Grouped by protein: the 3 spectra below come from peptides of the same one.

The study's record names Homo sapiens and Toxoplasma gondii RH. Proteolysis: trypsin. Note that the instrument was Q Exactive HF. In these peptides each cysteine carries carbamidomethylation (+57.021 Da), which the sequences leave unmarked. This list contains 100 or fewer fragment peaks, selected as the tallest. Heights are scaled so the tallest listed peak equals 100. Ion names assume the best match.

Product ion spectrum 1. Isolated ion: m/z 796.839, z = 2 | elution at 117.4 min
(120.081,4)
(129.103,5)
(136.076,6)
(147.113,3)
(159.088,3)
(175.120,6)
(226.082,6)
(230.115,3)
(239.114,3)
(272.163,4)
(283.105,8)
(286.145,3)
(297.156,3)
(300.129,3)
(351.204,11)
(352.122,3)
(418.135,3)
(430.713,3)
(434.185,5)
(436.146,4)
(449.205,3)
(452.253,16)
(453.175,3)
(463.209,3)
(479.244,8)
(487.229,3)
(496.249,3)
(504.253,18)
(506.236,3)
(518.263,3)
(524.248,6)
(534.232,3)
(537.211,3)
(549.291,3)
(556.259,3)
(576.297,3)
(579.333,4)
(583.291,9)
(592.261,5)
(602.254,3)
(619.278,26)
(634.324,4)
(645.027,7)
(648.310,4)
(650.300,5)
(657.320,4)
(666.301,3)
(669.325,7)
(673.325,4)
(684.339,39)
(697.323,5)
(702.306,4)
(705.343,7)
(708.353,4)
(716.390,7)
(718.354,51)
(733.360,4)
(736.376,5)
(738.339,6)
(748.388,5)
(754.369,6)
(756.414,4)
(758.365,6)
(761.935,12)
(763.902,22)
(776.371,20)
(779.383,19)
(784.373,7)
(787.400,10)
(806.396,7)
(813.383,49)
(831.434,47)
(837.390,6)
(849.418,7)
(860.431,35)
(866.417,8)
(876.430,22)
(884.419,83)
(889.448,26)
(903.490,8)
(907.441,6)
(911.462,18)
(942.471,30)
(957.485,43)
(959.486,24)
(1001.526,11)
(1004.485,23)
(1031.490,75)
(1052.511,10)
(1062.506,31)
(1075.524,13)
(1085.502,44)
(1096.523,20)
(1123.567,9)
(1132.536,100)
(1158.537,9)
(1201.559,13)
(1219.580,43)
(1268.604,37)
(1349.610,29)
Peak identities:
147.113  y1 +K
351.204  y3 +GF
452.253  y4 +T
583.291  y5 +M
684.339  y6 +T
813.383  y7 +E
884.419  y8 +A
1031.490  y9 +F
1132.536  y10 +T
129.103  y1-H2O
866.417  y8-H2O
226.082  b2-H2O
283.105  b3-H2O
449.205  internal-TFAE
120.081  imm(F)
Call: ENGCTFAETMTGFK - near certain, 99%
Apparently also in the isolation window: AGRPLCESVDPDMPPLSCEVR (3+, m/z 795.71): y1 175.120, b7 784.373, y7 860.431, y8 957.485, b10 1085.502

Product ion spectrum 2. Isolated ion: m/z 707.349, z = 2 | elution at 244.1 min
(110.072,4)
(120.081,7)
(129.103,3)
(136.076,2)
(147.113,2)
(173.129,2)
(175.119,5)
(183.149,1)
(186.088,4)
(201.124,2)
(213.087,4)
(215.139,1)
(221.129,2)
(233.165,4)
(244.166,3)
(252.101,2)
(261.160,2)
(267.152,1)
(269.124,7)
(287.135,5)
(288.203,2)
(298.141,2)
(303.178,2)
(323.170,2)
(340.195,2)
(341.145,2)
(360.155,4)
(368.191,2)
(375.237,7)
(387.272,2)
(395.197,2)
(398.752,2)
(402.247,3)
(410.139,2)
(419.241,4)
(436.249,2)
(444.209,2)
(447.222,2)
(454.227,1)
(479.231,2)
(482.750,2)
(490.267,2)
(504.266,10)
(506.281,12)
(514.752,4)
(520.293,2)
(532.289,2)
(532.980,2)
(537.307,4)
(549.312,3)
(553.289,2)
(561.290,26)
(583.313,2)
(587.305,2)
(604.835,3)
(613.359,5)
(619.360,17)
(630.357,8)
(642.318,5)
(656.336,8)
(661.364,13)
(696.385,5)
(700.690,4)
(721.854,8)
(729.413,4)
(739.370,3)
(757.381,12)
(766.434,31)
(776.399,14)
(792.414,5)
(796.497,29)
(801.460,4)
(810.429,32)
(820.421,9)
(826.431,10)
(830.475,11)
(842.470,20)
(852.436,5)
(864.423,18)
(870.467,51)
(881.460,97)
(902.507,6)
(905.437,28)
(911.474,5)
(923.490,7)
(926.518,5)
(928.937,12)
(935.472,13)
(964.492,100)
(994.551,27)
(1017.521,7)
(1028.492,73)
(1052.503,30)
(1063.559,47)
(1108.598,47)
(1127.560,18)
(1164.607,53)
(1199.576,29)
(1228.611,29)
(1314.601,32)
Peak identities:
175.119  y1 +R
288.203  y2 +L
375.237  y3 +S
506.281  y4 +M
619.360  y5 +L
766.434  y6 +F
881.460  y7 +D
1028.492  y8 +M(ox)
514.752  y8^2+
1127.560  y9 +V
1228.611  y10 +T
186.088  b2 +GQ
287.135  b3 +T
864.423  y7-NH3
964.492  y8-CH4SO
482.750  y8-CH4SO^2+
1063.559  y9-CH4SO
1164.607  y10-CH4SO
269.124  b3-H2O
368.191  b4-H2O
410.139  internal-M(ox)DF
479.231  internal-FLMS
120.081  imm(F)
Call: GQTVM(ox)DFLMSLR - near certain, 99%

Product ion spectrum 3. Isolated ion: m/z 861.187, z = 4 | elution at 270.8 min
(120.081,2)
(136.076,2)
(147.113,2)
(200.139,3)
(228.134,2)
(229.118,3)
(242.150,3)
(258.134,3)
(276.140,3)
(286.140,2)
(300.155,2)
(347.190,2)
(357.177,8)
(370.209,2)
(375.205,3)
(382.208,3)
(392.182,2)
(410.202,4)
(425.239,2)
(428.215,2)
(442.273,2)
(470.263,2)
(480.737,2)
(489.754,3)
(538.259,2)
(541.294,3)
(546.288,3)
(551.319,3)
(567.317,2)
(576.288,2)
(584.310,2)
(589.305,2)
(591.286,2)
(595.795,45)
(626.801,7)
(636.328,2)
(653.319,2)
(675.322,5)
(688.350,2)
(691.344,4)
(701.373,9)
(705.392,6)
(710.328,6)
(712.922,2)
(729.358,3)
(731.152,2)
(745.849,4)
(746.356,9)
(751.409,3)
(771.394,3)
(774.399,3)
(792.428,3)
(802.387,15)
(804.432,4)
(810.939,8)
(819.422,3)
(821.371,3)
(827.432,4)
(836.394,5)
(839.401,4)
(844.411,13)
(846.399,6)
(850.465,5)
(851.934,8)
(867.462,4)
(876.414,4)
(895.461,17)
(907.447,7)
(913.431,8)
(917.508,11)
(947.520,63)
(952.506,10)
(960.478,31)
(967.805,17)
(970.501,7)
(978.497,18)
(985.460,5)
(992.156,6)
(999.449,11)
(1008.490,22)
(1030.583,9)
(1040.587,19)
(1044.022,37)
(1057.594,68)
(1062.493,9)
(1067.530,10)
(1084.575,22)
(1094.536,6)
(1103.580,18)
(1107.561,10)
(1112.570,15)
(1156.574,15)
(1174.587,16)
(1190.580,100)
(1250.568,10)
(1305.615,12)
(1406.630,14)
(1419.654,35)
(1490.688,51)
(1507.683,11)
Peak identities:
147.113  y1 +K
347.190  y3 +AE
636.328  y6 +FAA
792.428  y7 +R
978.497  y9 +AD
489.754  y9^2+
1190.580  y11 +PD
595.795  y11^2+
1305.615  y12 +D
653.319  y12^2+
1419.654  y13 +N
710.328  y13^2+
1490.688  y14 +A
745.849  y14^2+
802.387  y15^2+ +I
851.934  y16^2+ +V
1112.570  y21^2+
967.805  y27^3+
1067.530  y30^3+ +DLA
242.150  b3 +GAL
357.177  b4 +D
470.263  b5 +L
541.294  b6 +A
960.478  y9-H2O
538.259  y10-H2O^2+
1103.580  y21-H2O^2+
229.118  internal-LD
300.155  internal-ALD
120.081  imm(F)
Call: GALDLAFQEADSHGLTLVIANDPDADRFAAAEK - very likely, 90%
Apparently also in the isolation window: TADGGEQGQLQQLPLLHDDLLLHPVAEGIYAK (4+, m/z 860.71): y5 551.319, y8 850.465, y9 947.520, y10 1084.575

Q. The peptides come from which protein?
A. Glucosephosphate-mutase GPM2 (BN1205_009980, B9PVD0, Toxoplasma gondii).

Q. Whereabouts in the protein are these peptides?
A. GALDLAFQEADSHGLTLVIANDPDADRFAAAEK (302-334), ENGCTFAETMTGFK (387-400), GQTVMDFLMSLR (455-466).

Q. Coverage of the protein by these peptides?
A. Residue count: 59 covered of 597 total (10%).